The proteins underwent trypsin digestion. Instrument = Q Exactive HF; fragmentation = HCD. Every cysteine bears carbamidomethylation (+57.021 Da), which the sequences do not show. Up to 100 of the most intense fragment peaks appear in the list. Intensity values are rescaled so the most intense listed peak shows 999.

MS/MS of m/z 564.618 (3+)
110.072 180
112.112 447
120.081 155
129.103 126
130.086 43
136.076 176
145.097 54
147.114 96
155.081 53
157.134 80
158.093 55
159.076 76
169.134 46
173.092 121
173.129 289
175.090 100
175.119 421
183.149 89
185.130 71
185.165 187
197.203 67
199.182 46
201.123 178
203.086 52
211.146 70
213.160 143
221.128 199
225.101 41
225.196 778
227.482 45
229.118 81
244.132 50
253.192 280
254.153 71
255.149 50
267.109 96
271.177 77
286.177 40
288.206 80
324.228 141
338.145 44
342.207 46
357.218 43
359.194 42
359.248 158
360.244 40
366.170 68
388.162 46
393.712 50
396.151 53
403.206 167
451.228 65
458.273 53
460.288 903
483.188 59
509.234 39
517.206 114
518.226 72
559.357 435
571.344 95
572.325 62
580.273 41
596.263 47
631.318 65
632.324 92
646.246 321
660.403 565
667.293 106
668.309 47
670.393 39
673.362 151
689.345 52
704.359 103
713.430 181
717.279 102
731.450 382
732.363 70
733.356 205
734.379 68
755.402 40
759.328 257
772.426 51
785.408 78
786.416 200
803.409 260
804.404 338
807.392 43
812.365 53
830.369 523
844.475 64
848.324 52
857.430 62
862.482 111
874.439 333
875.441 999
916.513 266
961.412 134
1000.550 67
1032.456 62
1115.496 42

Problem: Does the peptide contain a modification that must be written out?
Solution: Nope.

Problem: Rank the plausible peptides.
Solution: YSHEEIAMATVTALR
Confidence: 0.99
Other contenders: none found

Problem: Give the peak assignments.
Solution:
m/z 110.07: immonium H
m/z 136.08: immonium Y
m/z 158.09: y1-NH3+
m/z 175.12: y1+
m/z 271.18: y2-NH3+
m/z 286.18: internal TAL
m/z 288.21: y2+
m/z 357.22: y7-H2O++
m/z 388.16: b3+
m/z 396.15: internal HEE
m/z 460.29: y4+
m/z 509.23: internal HEEI
m/z 517.21: b4+
m/z 559.36: y5+
m/z 646.25: b5+
m/z 660.40: y6+
m/z 713.43: y7-H2O+
m/z 731.45: y7+
m/z 759.33: b6+
m/z 812.37: b7-H2O+
m/z 830.37: b7+
m/z 844.48: y8-H2O+
m/z 862.48: y8+
m/z 961.41: b8+
m/z 1032.46: b9+
m/z 1115.50: b10-H2O+
Another precursor seems to contribute: TFSLDKDIVTNVSPR (3+, m/z 564.64): y4+ 458.27, y6+ 673.36, b7+ 807.39, y9+ 1000.55